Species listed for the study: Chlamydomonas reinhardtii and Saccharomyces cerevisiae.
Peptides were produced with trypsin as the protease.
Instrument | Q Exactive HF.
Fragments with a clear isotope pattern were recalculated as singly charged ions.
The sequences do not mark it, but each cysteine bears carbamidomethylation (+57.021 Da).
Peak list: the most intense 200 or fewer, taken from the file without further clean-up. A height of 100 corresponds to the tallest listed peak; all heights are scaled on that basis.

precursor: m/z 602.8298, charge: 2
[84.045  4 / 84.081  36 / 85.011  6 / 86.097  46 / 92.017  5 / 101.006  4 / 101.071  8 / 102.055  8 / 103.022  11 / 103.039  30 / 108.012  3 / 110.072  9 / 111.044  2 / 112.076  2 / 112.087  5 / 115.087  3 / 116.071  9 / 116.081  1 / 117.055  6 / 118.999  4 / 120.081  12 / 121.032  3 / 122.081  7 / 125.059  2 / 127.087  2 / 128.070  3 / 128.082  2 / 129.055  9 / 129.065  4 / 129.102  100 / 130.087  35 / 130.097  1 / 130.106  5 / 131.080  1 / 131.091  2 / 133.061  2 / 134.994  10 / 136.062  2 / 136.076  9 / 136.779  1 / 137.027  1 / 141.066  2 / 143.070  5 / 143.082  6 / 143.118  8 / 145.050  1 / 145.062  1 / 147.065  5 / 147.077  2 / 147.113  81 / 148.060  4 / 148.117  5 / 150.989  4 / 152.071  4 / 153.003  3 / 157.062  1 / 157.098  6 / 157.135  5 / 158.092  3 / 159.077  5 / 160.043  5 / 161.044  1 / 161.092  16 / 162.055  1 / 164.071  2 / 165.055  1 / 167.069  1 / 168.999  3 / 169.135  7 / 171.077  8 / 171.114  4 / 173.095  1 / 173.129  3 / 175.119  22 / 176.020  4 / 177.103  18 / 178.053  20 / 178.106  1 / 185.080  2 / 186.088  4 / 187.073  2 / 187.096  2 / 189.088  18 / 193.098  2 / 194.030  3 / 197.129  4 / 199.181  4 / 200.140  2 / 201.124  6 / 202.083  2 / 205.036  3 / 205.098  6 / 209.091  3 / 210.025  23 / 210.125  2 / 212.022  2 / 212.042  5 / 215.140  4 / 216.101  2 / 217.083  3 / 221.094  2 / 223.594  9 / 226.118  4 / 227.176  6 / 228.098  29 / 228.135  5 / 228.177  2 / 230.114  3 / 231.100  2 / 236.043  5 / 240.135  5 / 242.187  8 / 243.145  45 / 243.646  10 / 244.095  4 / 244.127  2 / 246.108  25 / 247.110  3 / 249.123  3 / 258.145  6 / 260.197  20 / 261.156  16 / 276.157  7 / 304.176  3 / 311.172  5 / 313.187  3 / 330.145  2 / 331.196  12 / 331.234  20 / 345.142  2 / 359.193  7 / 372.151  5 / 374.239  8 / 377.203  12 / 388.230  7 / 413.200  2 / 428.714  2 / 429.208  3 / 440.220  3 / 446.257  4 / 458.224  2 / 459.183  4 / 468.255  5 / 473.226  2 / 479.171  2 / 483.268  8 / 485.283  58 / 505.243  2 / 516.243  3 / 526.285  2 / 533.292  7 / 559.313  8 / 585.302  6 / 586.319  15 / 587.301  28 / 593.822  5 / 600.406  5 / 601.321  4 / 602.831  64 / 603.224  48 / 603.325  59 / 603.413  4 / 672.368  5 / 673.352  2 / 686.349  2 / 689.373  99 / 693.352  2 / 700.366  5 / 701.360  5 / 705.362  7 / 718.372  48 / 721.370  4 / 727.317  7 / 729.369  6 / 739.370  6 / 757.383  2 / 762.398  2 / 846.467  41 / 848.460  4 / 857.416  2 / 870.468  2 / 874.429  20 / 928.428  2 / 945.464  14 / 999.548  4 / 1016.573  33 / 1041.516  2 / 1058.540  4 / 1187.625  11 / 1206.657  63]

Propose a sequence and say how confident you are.
STGLKNASDALK
Confidence: 99%

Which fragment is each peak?
84.081 → imm K-NH3
86.097 → imm L/I
129.102 → y1-H2O
130.087 → y1-NH3
130.106 → y1-H2O isotope
147.113 → y1
148.117 → y1 isotope
161.092 → a2
171.077 → b2-H2O
189.088 → b2
228.098 → b3-H2O
242.187 → y2-H2O
246.108 → b3
247.110 → b3 isotope
260.197 → y2
331.196 → a4
331.234 → y3
345.142 → ASDA internal
359.193 → b4
428.714 → b9-H2O 2+
429.208 → b9-NH3 2+
446.257 → y4
533.292 → y5
559.313 → y11 2+
586.319 → y6-H2O
587.301 → y6-NH3
593.822 → prec-H2O 2+
602.831 → prec 2+
672.368 → b7
700.366 → y7-H2O
718.372 → y7
846.467 → y8
874.429 → b9
945.464 → b10
999.548 → y10-NH3
1016.573 → y10
1041.516 → b11-NH3
1058.540 → b11